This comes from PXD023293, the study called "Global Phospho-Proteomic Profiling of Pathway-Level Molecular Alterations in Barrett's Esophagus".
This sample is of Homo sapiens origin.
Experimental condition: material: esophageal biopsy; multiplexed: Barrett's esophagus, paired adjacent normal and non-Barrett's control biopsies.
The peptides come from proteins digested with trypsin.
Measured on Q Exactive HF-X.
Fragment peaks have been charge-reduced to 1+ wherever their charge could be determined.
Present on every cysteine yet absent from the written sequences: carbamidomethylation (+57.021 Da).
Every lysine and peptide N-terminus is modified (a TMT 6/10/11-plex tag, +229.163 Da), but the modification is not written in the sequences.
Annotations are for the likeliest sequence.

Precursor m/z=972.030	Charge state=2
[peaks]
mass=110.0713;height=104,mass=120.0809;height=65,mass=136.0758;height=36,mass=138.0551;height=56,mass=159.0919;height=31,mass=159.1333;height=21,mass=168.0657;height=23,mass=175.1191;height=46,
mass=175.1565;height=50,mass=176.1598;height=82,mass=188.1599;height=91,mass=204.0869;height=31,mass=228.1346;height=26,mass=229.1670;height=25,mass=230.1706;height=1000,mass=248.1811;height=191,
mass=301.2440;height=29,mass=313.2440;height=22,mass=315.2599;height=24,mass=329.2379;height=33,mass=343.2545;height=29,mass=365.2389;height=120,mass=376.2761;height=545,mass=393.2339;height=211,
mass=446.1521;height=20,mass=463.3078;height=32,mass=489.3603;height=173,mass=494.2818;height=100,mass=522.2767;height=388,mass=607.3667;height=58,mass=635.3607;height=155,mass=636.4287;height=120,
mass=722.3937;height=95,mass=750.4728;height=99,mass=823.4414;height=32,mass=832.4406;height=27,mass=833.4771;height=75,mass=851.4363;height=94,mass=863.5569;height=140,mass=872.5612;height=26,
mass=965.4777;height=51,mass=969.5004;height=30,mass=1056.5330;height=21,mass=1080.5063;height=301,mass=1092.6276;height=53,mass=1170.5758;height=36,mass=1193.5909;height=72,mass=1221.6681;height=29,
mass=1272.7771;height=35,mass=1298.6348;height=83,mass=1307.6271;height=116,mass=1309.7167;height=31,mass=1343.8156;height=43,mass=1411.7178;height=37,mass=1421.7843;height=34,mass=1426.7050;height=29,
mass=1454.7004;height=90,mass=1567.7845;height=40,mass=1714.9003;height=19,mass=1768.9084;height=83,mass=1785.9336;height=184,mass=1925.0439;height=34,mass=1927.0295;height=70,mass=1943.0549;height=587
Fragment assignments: {"y1": 376.2761, "y2": 489.3603, "y3": 636.4287, "y4": 750.4728, "y5": 863.5569, "y7": 1092.6276, "y8": 1221.6681, "y10": 1421.7843, "b1": 393.2339, "b2": 522.2767, "b3": 635.3607, "b4": 722.3937, "b5": 851.4363, "b6": 965.4777, "b7": 1080.5063, "b8": 1193.5909, "b9": 1307.6271, "b10": 1454.7004, "b11": 1567.7845, "a1": 365.2389, "a2": 494.2818, "a3": 607.3667, "a5": 823.4414, "a10": 1426.7050, "prec": 1943.0549, "int. LN": 228.1346, "int. SEND": 446.1521, "imm(F)": 120.0809, "imm(Y)": 136.0758, "whole tag": 230.1706}
Putative peptide: YELSENDLNFIK (prob. 99%)
PTMs: only the fixed ones
Elemental formula: C83[13C]8H141N17[15N]2O27
Matched intensity: 74%
Bond coverage: 11 of 11
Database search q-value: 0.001
Protein match: Elongation factor 2 (EEF2, P13639)
Protein positions: 79-90
Cleavage: one end was not made by the enzyme